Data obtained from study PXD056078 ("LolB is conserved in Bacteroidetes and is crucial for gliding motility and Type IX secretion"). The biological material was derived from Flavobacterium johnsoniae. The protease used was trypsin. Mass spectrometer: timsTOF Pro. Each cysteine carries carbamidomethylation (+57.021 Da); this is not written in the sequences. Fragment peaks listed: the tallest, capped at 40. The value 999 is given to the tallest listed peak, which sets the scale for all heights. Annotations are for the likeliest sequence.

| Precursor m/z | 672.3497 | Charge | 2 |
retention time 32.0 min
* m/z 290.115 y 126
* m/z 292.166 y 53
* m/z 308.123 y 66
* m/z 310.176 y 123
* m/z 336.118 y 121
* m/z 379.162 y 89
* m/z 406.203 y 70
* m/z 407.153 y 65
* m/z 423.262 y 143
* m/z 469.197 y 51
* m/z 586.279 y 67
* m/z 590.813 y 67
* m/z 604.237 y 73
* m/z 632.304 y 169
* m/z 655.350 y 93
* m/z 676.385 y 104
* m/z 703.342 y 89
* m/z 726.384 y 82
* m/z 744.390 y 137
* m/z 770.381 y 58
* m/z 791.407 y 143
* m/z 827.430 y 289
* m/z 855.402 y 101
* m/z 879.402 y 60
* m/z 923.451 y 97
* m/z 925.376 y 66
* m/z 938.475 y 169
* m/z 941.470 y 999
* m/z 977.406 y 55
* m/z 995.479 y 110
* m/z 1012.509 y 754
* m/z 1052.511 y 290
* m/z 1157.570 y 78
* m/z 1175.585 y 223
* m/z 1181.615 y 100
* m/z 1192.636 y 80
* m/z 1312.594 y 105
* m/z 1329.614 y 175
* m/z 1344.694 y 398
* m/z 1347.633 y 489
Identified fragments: {"b2": 292.166, "b3": 406.203, "y10++": 590.813, "y6": 676.385, "y7": 791.407, "y8": 938.475, "y9": 1052.511}
Putative IDs:
* YKNFDASMLVR, 90%
Modifications: none | Chemical formula: C60H94N16O17S | Calculated mass: 1342.6704 Da | Precursor error: +10.8 ppm | Cleavages seen: 5 of 10 | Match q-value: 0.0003 | Neutral mass: 1342.685 Da